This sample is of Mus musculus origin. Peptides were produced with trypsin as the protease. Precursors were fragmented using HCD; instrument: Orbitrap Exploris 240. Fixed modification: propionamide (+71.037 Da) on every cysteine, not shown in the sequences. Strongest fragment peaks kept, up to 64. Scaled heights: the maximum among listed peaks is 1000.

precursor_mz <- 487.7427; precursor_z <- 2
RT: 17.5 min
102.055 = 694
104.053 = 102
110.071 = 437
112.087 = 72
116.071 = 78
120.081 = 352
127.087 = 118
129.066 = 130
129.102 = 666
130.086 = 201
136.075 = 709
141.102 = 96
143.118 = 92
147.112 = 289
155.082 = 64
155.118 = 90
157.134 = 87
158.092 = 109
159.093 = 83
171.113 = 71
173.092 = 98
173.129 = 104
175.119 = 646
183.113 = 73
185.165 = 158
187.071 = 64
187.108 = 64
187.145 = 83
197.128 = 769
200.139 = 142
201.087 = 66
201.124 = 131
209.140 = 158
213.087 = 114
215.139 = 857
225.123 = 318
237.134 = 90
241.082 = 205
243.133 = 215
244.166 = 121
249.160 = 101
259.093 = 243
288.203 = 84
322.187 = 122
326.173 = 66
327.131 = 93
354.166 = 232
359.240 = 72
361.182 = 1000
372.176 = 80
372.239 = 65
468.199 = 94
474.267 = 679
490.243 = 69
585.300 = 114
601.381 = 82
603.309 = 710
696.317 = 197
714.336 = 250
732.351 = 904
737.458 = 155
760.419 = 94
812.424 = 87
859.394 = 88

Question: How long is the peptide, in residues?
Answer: Number of residues: 8.

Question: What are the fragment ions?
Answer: 175.119 (y1 +R), 361.182 (y3 +GE), 474.267 (y4 +L), 603.309 (y5 +E), 259.093 (b2 +EE), 372.176 (b3 +L), 158.092 (y1-NH3), 585.300 (y5-H2O), 241.082 (b2-H2O), 354.166 (b3-H2O), 102.055 (a1), 112.087 (R-NH3 immonium)

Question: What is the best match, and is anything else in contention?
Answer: EELELGER
Confidence in the match: 0.99

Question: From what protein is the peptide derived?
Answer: Phosphatidylinositol glycan anchor biosynthesis, class Q (Pigq, Q3TD14), residues 367 to 374.